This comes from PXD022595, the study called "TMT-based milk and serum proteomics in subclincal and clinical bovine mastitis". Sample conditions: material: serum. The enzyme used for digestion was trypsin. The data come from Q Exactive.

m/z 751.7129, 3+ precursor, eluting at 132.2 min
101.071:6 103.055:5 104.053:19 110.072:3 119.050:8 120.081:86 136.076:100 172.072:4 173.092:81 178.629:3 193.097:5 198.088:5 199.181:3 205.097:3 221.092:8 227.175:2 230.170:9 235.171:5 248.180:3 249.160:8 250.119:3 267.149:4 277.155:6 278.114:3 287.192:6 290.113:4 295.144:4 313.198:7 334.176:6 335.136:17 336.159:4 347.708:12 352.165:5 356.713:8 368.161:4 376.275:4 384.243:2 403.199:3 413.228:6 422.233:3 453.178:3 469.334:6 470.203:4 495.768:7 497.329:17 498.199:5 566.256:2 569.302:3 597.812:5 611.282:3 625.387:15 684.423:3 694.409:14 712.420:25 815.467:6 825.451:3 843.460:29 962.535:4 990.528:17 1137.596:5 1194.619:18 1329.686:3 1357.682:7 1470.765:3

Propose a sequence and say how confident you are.
(tmt)-GPIQSMFFGYLLYGNYPG (0.99)

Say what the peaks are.
  136.076 immonium Y
  120.081 immonium F
  173.092 y2
  843.460 b6
  712.420 b5
  104.053 immonium M
  1194.619 b9
  335.136 int YGN
  990.528 b7
  497.329 b3
  625.387 b4
  694.409 b5-H2O
  230.170 whole tag
  221.092 int GY
  249.160 int YL-CO
  1357.682 b10
  334.176 int GYL
  101.071 immonium Q
  287.192 b1
  815.467 a6
  469.334 a3
  277.155 int YL
  498.199 int YGNY
  1137.596 b8
  352.165 int FFG
  193.097 int GY-CO
  336.159 y3
  962.535 a7
  267.149 int FF-CO
  368.161 int FGY
  172.072 int GN
  295.144 int FF
  205.097 int FG
  1329.686 a10
  684.423 a5
  825.451 b6-H2O
  250.119 int NY-CO
  1470.765 b11
  199.181 int LL-CO
  278.114 int NY
  384.243 b2
  227.175 int LL

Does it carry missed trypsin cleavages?
No.

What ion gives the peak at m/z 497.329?
The peak at m/z 497.329 is assigned to b3, which represents the first 3 residues (GPI), charge 1+.

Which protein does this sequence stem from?
Protein HP-25 homolog 2 (Q2KIU3), residues 198 to 215; the same sequence is also encoded elsewhere (other genes: 2).